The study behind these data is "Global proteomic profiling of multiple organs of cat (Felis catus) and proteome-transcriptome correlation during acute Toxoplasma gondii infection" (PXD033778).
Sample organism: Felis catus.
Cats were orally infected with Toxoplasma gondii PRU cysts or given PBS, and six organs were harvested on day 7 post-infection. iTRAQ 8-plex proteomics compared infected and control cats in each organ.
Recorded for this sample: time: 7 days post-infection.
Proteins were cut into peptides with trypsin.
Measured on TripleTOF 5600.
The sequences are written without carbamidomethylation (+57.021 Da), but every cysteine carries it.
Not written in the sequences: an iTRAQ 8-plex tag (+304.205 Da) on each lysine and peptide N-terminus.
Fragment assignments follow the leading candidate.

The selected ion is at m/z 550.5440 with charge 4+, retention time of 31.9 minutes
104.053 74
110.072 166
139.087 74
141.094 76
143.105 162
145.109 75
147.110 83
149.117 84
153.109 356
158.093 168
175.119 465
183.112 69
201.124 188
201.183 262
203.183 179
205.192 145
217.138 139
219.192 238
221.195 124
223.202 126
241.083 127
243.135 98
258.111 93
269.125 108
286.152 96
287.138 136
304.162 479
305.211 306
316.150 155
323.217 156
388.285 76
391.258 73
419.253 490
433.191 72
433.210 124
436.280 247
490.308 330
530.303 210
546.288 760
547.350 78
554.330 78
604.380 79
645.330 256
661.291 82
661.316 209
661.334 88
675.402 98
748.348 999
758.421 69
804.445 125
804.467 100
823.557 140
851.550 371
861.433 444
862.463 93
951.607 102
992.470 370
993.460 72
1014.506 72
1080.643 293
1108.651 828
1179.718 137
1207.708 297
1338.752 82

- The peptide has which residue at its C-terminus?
  Arginine (R)

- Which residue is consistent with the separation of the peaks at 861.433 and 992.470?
  Gap 131.037: methionine (M), residue mass 131.040.

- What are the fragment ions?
  imm. M = 104.053 | y1-17 = 158.093 | y1 = 175.119 | internal IS-18 = 183.112 | internal IS = 201.124 | internal LE = 243.135 | internal QE = 258.111 | y2-18 = 286.152 | y2-17 = 287.138 | y2 = 304.162 | intact tag = 305.211 | internal ISD = 316.150 | a1 = 391.258 | b1 = 419.253 | y3 = 433.210 | b3^2 = 490.308 | y4 = 546.288 | y5 = 661.316 | y6 = 748.348 | a2 = 823.557 | b2 = 851.550 | y7 = 861.433 | a3 = 951.607 | y8 = 992.470 | b4 = 1108.651 | b5 = 1207.708 | b6 = 1338.752

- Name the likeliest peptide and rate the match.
  1) NKQEVMISDLEER (prob. 90%)

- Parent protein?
  Myosin heavy chain 10 (MYH10, A0ABI7Z1Y0), residues 1051 to 1063.

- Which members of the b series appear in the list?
  b1, b2, b3, b4, b5 and b6.